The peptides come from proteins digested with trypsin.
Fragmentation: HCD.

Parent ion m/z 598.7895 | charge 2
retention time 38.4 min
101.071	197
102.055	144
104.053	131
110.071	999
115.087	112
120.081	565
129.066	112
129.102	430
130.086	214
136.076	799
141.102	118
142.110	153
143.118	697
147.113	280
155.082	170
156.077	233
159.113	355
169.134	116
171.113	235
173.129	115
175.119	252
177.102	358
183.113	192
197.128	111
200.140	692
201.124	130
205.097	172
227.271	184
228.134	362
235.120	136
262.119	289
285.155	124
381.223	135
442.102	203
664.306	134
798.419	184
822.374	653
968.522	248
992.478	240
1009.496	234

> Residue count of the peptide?
11 residues long.

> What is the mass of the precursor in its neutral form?
Multiplying (m/z − 1.00728) by 2 gives a neutral mass of 1195.564 Da.

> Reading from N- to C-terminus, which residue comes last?
R, that is, arginine.

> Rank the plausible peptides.
GFGLGTSWESR - near certain

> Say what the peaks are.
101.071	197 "?"
102.055	144 "immonium E"
104.053	131 "?"
110.071	999 "?"
115.087	112 "?"
120.081	565 "immonium F"
129.066	112 "?"
129.102	430 "?"
130.086	214 "?"
136.076	799 "?"
141.102	118 "?"
142.110	153 "?"
143.118	697 "?"
147.113	280 "?"
155.082	170 "?"
156.077	233 "?"
159.113	355 "?"
169.134	116 "?"
171.113	235 "?"
173.129	115 "?"
175.119	252 "y1+"
177.102	358 "a2+"
183.113	192 "?"
197.128	111 "?"
200.140	692 "?"
201.124	130 "?"
205.097	172 "b2+"
227.271	184 "?"
228.134	362 "int(GLG)"
235.120	136 "?"
262.119	289 "b3+"
285.155	124 "?"
381.223	135 "?"
442.102	203 "?"
664.306	134 "y5+"
798.419	184 "?"
822.374	653 "y7+"
968.522	248 "?"
992.478	240 "y9+"
1009.496	234 "?"